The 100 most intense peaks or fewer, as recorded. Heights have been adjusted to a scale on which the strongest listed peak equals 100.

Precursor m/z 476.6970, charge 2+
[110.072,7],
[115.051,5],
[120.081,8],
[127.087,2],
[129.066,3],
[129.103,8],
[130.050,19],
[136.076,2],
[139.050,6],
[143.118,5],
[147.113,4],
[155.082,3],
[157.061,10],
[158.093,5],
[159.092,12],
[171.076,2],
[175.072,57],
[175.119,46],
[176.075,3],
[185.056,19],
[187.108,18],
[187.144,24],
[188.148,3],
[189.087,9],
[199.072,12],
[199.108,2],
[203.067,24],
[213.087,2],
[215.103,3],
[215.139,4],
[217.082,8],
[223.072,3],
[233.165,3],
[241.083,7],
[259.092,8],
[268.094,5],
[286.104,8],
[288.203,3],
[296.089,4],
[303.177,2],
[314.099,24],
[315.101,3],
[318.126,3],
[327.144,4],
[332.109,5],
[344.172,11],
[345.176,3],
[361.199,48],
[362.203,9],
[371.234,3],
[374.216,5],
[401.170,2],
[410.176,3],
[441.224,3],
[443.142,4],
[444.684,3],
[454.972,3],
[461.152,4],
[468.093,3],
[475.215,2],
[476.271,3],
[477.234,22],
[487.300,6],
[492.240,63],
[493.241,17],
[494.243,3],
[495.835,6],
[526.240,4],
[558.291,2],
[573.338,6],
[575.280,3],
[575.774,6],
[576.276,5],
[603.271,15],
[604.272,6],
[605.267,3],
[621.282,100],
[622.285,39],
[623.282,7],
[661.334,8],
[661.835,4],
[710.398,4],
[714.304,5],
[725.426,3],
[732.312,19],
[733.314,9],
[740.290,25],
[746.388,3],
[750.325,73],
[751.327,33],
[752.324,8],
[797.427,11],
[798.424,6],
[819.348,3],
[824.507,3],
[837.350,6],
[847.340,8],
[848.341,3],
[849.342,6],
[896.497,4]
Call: N(deam)SEEMWR - 0.99
Modifications: deamidation on N1
Elemental formula: C39H57N11O15S
Calculated monoisotopic mass: 951.3756 Da
Backbone bonds with an ion: 6 of 6
Precursor neutral mass: 951.379 Da
Assigned peaks: 175.119 y1+, 361.199 y2+, 492.240 y3+, 621.282 y4+, 750.325 y5+, 837.350 y6+, 203.067 b2+, 332.109 b3+, 461.152 b4+, 158.093 y1-NH3+, 344.172 y2-NH3+, 603.271 y4-H2O+, 732.312 y5-H2O+, 819.348 y6-H2O+, 410.176 y6-H2O++, 185.056 b2-H2O+, 314.099 b3-H2O+, 443.142 b4-H2O+, 175.072 a2+, 189.087 int. SE-CO, 199.072 int. SE-H2O, 217.082 int. SE, 241.083 int. EE-H2O, 259.092 int. EE, 318.126 int. MW, 159.092 Imm-W, 176.075 a2+ isotope, 315.101 b3-H2O+ isotope, 345.176 y2-NH3+ isotope, 362.203 y2+ isotope, 493.241 y3+ isotope, 494.243 y3+ 2nd isotope, 604.272 y4-H2O+ isotope, 622.285 y4+ isotope, 733.314 y5-H2O+ isotope, 751.327 y5+ isotope, 752.324 y5+ 2nd isotope

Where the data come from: Taxon: Homo sapiens. Protein cleavage by trypsin. Fragmented by HCD.